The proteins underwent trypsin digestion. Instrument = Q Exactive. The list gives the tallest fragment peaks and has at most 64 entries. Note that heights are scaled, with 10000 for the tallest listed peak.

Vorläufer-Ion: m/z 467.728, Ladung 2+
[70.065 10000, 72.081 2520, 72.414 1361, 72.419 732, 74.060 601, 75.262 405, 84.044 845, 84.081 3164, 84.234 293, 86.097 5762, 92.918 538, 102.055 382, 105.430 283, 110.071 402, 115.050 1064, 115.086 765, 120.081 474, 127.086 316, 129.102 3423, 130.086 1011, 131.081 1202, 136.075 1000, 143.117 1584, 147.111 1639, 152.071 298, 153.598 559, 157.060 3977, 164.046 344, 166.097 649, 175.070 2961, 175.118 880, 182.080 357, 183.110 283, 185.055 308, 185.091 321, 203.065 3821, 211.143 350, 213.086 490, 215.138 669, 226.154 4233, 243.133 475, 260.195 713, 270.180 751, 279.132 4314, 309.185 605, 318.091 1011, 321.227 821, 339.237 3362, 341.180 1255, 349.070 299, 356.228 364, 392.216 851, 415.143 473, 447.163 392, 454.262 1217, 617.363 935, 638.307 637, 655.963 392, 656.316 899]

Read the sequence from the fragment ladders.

The precursor has m/z 467.728 and charge 2+, which gives a neutral mass of 933.441 Da.

The y ions, taken from the C-terminus, build up from water plus a proton (19.018):
y1 182.080: +163.062 = Y
y2 279.132: +97.052 = P
y3 392.216: +113.084 = L/I
y5 617.363: +225.147 = a gap (could be K + P, in either order)
Delta (MH+ - last y): 317.09 = a stretch that the mass alone does not identify

b ladder from the N-terminus, baseline proton = 1.007:
b2 203.065: +202.058 = a gap (could be A + M, or C + V, or D + S, in either order)
b3 318.091: +115.026 = D
b4 415.143: +97.052 = P
b6 656.316: +241.173 = a gap (could be K + L/I, in either order)
Whole peptide (MH+, less water) minus the last b ion: 260.12 = a gap (could be L/I + M(+15.99), or P + Y, in either order)

b 415.143 plus y 392.216 differs from the neutral mass plus two protons by 128.10 = K

From these steps alone: [202.058]DPKLPY. Read L as L or I.

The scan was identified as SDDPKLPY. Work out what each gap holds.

SD weighs 202.059, for the gap of 202.058.
Total: 933.444 Da calculated, 933.441 Da from the precursor.

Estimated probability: 98%
Fragment assignments:
182.080	y1
279.132	y2
392.216	y3
617.363	y5
309.185	y5^2
203.065	b2
318.091	b3
415.143	b4
656.316	b6
185.055	b2-18
638.307	b6-18
175.070	a2
185.091	int DP-28
211.143	int LP
213.086	int DP
226.154	int PK
339.237	int PKL
341.180	int DPK
454.262	int DPKL
70.065	imm. P
84.081	imm. K-17
86.097	imm. L/I
136.075	imm. Y